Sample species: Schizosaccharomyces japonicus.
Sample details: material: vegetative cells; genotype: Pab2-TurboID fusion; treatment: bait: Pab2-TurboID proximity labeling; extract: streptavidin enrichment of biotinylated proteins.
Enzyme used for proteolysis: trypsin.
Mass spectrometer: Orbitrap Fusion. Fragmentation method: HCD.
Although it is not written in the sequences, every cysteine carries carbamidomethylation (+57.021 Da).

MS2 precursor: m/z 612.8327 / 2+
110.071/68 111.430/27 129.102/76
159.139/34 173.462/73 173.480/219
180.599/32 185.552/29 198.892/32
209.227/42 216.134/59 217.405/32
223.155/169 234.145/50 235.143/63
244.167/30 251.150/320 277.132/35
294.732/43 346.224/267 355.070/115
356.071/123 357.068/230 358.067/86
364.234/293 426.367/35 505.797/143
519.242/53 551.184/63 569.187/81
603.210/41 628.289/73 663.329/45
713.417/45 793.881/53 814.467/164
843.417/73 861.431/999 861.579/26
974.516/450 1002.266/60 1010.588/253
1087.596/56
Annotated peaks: 110.07: immonium H, 129.10: y1-H2O, 216.13: y2-H2O, 223.16: a2, 234.15: y2, 251.15: b2, 346.22: b3-H2O, 364.23: b3, 663.33: y7, 843.42: y9-H2O, 861.43: y9, 974.52: y10, 1087.60: y11
Ranked matches:
#1 HLIPTAATGESK, probability 90%
Precursor error: -0.1 ppm | Explained intensity: 56% | Bonds covered: 5 of 11 | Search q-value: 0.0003 | Protein: 14-3-3 family protein Rad25 (rad25, B6K0L9) | Organism: Schizosaccharomyces japonicus | Order not shown by the fragments: P4-T5, A6-E10, S11-K12